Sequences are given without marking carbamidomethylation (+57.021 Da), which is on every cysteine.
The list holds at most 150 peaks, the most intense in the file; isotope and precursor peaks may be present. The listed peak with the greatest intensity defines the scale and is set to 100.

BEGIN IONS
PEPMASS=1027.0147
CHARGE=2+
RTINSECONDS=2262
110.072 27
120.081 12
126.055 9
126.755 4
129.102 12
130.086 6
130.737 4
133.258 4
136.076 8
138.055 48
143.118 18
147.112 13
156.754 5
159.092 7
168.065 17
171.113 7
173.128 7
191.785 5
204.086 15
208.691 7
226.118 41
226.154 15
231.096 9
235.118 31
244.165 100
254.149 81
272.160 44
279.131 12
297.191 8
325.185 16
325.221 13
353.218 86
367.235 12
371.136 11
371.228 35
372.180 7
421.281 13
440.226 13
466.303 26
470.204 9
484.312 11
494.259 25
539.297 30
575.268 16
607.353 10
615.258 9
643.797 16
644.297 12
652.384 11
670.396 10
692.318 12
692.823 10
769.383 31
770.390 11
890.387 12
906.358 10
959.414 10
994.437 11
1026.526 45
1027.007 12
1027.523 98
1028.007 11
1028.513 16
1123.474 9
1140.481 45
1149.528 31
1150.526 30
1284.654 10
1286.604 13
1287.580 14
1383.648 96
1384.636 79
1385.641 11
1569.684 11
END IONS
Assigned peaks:
* 147.112 = y1 +K
* 244.165 = y2 +P
* 494.259 = y4 +SY
* 769.383 = y6 +FQ
* 1149.528 = y9 +HQD
* 575.268 = y9 2+
* 643.797 = y10 2+ +H
* 1383.648 = y11 +P
* 692.318 = y11 2+
* 171.113 = b2 +GL
* 272.160 = b3 +T
* 371.228 = b4 +V
* 484.312 = b5 +L
* 670.396 = b6 +W
* 1284.654 = b11
* 129.102 = y1-H2O
* 130.086 = y1-NH3
* 226.154 = y2-H2O
* 254.149 = b3-H2O
* 353.218 = b4-H2O
* 466.303 = b5-H2O
* 652.384 = b6-H2O
* 143.118 = a2
* 235.118 = int PH
* 372.180 = int PHH
* 615.258 = int PHHQD
* 110.072 = imm H
* 120.081 = imm F
* 136.076 = imm Y
* 159.092 = imm W
* 644.297 = y10 2+ isotope
* 692.823 = y11 2+ isotope
* 770.390 = y6 isotope
* 1150.526 = y9 isotope
Ranking:
#1 GLTVLWPHHQDFQSYPK - 99%
Modifications: none | Monoisotopic mass: 2052.0217 Da | Error: -3.4 ppm | Bonds covered: 11 of 16 | Source protein: Interleukin-1 receptor type 2 (IL1R2, P27930) | Position in protein: 382-398 | Taxon: Homo sapiens | Neutral mass: 2052.015 Da | Order taken from the database: G1-L2, H9-D11, F12-Q13, S14-Y15

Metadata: The biological material was derived from Homo sapiens. Fragmentation: HCD.